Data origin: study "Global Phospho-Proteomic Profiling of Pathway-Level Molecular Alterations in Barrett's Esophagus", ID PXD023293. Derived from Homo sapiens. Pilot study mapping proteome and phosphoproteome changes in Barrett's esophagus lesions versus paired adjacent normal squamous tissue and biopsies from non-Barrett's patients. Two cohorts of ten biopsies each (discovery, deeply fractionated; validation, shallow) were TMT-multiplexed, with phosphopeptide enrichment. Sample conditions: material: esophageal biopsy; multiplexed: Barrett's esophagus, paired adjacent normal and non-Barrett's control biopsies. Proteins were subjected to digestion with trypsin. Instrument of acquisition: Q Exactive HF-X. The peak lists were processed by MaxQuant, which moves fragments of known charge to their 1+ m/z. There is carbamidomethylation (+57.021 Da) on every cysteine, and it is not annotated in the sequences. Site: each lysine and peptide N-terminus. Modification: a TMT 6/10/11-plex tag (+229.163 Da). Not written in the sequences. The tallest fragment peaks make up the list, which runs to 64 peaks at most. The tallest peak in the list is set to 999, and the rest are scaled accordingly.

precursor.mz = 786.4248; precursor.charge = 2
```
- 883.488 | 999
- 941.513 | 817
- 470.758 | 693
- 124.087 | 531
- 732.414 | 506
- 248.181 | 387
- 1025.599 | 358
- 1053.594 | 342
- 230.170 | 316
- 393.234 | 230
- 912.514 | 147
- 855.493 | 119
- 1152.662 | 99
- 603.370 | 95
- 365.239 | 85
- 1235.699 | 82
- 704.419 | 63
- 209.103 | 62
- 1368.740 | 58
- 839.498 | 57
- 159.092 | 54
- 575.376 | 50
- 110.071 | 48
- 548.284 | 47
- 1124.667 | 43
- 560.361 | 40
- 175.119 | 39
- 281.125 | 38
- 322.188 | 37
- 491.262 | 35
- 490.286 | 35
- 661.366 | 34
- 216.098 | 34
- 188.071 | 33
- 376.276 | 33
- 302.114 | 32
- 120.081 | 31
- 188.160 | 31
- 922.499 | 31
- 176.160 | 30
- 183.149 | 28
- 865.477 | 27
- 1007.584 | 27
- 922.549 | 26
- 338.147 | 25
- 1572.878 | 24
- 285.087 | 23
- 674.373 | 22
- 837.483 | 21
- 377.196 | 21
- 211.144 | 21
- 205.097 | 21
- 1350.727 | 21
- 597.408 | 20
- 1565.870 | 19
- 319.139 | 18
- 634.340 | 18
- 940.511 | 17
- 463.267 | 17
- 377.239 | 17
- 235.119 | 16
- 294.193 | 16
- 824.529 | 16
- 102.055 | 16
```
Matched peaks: 732.414 = b4; 230.170 = intact tag; 393.234 = b1; 1152.662 = b8; 603.370 = b3; 365.239 = a1; 1235.699 = b9-H2O; 704.419 = a4; 159.092 = imm W; 575.376 = a3; 110.071 = imm H; 1124.667 = a8; 490.286 = b2; 302.114 = y2-NH3; 205.097 = y1; 1350.727 = b10-NH3; 319.139 = y2; 102.055 = imm E
Possible identities:
  YPIEHGIITNW (99%)
Molecular formula: C72[13C]4H111N16[15N]O19
Theoretical neutral mass: 1570.8347 Da
Mass error: +0.2 ppm
Precursor neutral mass: 1570.835 Da
Cleavage: one end was not made by the enzyme
Residues the ladder does not order: H5-I8